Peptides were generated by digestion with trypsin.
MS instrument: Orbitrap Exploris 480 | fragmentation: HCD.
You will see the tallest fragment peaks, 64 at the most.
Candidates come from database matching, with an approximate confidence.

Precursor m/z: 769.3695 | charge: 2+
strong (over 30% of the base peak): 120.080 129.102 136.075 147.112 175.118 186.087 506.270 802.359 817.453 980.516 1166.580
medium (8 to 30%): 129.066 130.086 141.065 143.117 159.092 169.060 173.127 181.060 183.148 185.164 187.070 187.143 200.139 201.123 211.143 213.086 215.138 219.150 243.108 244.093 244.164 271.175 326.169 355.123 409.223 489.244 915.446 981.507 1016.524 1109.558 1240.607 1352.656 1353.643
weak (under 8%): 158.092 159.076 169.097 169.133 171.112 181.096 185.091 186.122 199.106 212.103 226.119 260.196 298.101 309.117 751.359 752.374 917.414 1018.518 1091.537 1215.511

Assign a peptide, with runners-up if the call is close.
GQGEGEYPTIPSFR
Probability: 0.99

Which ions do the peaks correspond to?
120.080 -> immonium F | 136.075 -> immonium Y | 158.092 -> a2 | 159.076 -> internal-GE-CO | 169.060 -> b2-NH3 | 171.112 -> internal-PT-CO | 175.118 -> y1 | 181.096 -> internal-PT-H2O | 183.148 -> internal-IP-CO | 185.091 -> internal-PS | 186.087 -> b2 | 187.070 -> internal-GE | 187.143 -> internal-TI-CO | 199.106 -> internal-PT | 211.143 -> internal-IP | 215.138 -> internal-TI | 243.108 -> b3 | 244.093 -> internal-GEG | 355.123 -> b4-NH3 | 409.223 -> y3 | 489.244 -> y4-NH3 | 506.270 -> y4 | 817.453 -> y7 | 980.516 -> y8 | 1109.558 -> y9 | 1166.580 -> y10

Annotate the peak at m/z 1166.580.
m/z 1166.580 is identified as y10, representing the last 10 residues (GEYPTIPSFR), charge 1+.

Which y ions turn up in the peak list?
y1, y3, y4, y7, y8, y9 and y10.